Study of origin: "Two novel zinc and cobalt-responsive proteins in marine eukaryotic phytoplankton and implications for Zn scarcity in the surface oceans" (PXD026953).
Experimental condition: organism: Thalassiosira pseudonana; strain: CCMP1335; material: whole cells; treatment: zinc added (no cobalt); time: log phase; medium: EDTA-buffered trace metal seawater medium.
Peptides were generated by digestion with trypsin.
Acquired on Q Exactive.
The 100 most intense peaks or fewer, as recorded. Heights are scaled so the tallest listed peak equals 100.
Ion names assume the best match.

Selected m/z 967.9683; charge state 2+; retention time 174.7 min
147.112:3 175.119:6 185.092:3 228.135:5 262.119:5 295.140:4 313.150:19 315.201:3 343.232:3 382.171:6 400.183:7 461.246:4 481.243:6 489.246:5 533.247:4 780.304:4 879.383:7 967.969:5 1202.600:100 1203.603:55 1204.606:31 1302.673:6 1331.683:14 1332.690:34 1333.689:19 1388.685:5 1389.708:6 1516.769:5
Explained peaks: y(1) +R = 175.119, y(4) +GWD = 533.247, y(6) +SC(+57.02) = 780.304, y(7) +V = 879.383, y(10) +PLI = 1202.600, y(12) +SV = 1388.685, y(13) +Q = 1516.769, internal-SP = 185.092, internal-PSQ-H2O = 295.140, internal-PSQ = 313.150, internal-SPSQ = 400.183, y(10) isotope = 1203.603, y(10) 2nd isotope = 1204.606
Putative IDs: {"FSPSQSVPLIVSC(+57.02)GWDR": "good, 90%"}
Formula: C86H131N23O26S
Bonds covered: 7 of 16
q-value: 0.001
Observed mass: 1933.922 Da
Order taken from the database: F1-S4, S6-V7, P8-I10, S12-C13, G14-D16